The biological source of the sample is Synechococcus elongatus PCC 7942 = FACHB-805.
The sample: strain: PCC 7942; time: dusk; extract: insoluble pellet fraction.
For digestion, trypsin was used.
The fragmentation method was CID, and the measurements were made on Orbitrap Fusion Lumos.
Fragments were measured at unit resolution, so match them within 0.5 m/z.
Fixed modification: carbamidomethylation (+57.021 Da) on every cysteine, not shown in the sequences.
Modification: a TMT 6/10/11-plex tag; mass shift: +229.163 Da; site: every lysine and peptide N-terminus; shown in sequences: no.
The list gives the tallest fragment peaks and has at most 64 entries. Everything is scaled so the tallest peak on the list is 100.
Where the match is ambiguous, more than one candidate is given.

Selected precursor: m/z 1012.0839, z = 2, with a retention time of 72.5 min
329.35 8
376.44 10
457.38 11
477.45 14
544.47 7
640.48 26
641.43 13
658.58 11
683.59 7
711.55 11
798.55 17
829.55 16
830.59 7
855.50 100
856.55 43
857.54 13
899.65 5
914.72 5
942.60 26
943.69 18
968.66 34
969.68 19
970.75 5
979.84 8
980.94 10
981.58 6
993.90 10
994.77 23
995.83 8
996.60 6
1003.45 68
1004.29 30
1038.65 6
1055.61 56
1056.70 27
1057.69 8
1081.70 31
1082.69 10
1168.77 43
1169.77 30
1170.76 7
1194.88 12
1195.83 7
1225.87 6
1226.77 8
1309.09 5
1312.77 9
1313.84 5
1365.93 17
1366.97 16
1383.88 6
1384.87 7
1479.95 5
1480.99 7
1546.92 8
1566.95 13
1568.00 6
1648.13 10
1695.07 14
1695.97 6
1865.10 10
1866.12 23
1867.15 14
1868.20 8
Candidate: VQSNGNLLIGSAYTK
P(correct): 99%
Modified residues: only the fixed ones; Formula: C84[13C]8H153N21[15N]2O27; Monoisotopic mass: 2022.1515 Da; Cleavages seen: 13 of 14; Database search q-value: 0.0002; Taxon: Synechococcus elongatus; Stretches of unproven order: G5-N6
Identified fragments: 855.50 is y6, 1003.45 is precursor-H2O²⁺, 1055.61 is b8, 1168.77 is b9, 856.55 is y6 isotope, 968.66 is y7, 1081.70 is y8, 1169.77 is b9 isotope, 1056.70 is b8 isotope, 640.48 is y3 or b4-H2O, 942.60 is b7, 969.68 is y7 isotope, 943.69 is b7 isotope, 798.55 is y5, 1365.93 is y11, 1366.97 is y11 isotope, 829.55 is b6, 1695.07 is y14, 477.45 is y2, 1566.95 is y13, 1194.88 is y9, 658.58 is b4, 711.55 is y4, 457.38 is b2, 1082.69 is y8 isotope, 376.44 is y1, 1312.77 is b11, 329.35 is b1, 1546.92 is b13, 1195.83 is y9 isotope, 830.59 is b6 isotope, 683.59 is y11²⁺, 544.47 is b3, 1695.97 is y14 isotope, 1225.87 is b10, 1038.65 is b8-NH3, 1383.88 is b12, 1568.00 is y13 isotope, 914.72 is a7, 1479.95 is y12, 1313.84 is b11 isotope